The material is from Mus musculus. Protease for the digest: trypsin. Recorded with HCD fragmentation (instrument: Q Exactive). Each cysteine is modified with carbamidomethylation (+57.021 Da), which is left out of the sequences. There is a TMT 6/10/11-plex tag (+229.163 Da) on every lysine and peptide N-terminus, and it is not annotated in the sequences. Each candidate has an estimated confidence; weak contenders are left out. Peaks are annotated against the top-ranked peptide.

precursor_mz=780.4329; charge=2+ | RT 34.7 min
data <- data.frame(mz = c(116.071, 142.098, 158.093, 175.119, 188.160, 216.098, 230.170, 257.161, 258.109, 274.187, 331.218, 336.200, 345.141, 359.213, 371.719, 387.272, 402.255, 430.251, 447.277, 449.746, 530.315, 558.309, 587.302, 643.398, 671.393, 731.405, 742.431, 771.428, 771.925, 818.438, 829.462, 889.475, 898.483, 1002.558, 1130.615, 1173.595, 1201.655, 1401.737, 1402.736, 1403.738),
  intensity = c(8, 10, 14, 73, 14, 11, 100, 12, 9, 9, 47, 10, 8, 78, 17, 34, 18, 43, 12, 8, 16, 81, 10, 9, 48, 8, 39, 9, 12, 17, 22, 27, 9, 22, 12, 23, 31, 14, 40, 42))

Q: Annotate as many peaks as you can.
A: 175.119 is y1 +R | 274.187 is y2 +V | 387.272 is y3 +I | 731.405 is y6 +SQE | 818.438 is y7 +S | 889.475 is y8 +A | 1002.558 is y9 +L | 1130.615 is y10 +Q | 1201.655 is y11 +A | 359.213 is b1 +E | 430.251 is b2 +A | 558.309 is b3 +Q | 671.393 is b4 +L | 742.431 is b5 +A | 829.462 is b6 +S | 1173.595 is b9 +SQE | 158.093 is y1-17 | 257.161 is y2-17 | 898.483 is b7-18 | 331.218 is a1 | 402.255 is a2 | 530.315 is a3 | 643.398 is a4 | 771.428 is p-18(2+) | 771.925 is p-17(2+) | 216.098 is internal SQ | 258.109 is internal QE | 345.141 is internal SQE | 230.170 is whole tag

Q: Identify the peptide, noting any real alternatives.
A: EAQLASSQEIVR, probability 99%

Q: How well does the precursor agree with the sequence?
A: The calculated m/z comes out at 780.4332, for an error of -0.3 ppm.